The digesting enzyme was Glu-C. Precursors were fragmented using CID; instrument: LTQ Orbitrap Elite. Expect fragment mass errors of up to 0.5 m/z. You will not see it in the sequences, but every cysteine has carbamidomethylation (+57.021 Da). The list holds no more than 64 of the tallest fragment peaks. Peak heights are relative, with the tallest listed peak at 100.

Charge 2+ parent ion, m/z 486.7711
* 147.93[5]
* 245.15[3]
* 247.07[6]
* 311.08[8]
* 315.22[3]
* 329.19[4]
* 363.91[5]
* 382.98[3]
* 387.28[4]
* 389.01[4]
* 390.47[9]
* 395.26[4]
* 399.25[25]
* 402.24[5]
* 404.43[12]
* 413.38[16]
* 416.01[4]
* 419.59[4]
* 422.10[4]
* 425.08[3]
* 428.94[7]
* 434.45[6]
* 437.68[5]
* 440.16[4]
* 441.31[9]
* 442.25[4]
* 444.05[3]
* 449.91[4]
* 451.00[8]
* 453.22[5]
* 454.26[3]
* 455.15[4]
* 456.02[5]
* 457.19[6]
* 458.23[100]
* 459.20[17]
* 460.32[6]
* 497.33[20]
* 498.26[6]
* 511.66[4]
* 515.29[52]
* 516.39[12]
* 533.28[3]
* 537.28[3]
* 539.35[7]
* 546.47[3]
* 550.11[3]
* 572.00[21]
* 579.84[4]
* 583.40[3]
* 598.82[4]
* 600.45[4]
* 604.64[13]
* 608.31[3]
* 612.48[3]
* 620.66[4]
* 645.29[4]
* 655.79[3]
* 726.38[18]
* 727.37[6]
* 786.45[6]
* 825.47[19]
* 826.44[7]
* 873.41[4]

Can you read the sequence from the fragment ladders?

With m/z 486.7711 and charge 2+, the precursor has a neutral mass of 971.528 Da.

Starting from water plus a proton (19.018), the y series reads from the C-terminus:
y2 247.07: +228.05 = a gap (could be D + L/I, or E + V, or M + P, or N + N, in either order)
y4 458.23: +211.16 = a gap (could be N + P, in either order)
y(n) 786.45: +328.22 = an unassigned stretch
y(n) 873.41: +86.96 = S
Difference between MH+ and the last y ion: 99.12 = V

b series | from N-terminus | start H+ (1.007):
b(n) 315.22: +314.21 = a gap (could be K/Q + W, in either order)
b(n) 402.24: +87.02 = S
b(n) 515.29: +113.05 = L/I
b(n) 612.48: +97.19 = P
b(n) 726.38: +113.90 = N
b(n) 825.47: +99.09 = V
(MH+ - H2O) less the final b ion: 129.05 = E

b 315.22 plus y 786.45 differs from the neutral mass plus two protons by 128.13 = K/Q

It matches VSKSIPNVE, which is 971.529 Da by calculation. Telling L from I or K from Q takes more than these masses.

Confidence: secure, 99%
Ion assignments: 247.07 y2; 315.22 b3; 402.24 b4; 413.38 b8++; 440.16 y4-H2O; 458.23 y4; 459.20 y4 M+1; 497.33 b5-H2O; 515.29 b5; 516.39 b5 M+1; 612.48 b6; 726.38 b7; 727.37 b7 M+1; 786.45 y7; 825.47 b8; 826.44 b8 M+1; 873.41 y8